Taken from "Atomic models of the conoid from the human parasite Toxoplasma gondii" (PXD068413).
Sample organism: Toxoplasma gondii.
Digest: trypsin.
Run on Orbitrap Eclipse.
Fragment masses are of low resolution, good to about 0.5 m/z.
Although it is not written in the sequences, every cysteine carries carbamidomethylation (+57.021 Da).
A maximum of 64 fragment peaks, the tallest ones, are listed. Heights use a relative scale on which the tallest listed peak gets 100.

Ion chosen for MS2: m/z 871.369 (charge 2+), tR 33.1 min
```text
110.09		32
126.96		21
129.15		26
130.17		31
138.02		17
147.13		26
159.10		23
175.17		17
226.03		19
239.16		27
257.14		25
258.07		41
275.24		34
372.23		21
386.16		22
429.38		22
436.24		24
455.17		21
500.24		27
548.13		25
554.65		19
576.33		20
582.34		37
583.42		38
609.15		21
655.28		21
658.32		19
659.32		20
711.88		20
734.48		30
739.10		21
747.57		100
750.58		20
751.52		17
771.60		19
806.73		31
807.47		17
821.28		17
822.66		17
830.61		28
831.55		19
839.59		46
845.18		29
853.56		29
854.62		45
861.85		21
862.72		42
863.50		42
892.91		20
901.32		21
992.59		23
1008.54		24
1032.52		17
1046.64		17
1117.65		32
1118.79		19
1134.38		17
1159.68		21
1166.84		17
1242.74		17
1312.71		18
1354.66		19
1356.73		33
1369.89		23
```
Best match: M[+15.9949]THNSYEEWCIQK (0.99)
PTMs: oxidation on M1; Molecular formula: C74H108N20O25S2; Calculated mass: 1740.7236 Da; Share of listed intensity explained: 35%; Bond coverage: 9 of 12; Measured neutral mass: 1740.723 Da; Stretches of unproven order: M1-T2, S5-Y6, W9-C10
Ion assignments: y11(2+) = 747.57, y6 = 863.50, precursor-H2O(2+) = 862.72, y2 = 275.24, y10 = 1356.73, H immonium = 110.09, y1-NH3 = 130.17, y5 = 734.48, b4 = 500.24, y1-H2O = 129.15, y1 = 147.13, y2-H2O = 257.14, b8 = 1008.54, y7 = 992.59, W immonium = 159.10, b3 = 386.16, b10 = 1354.66, y9 = 1242.74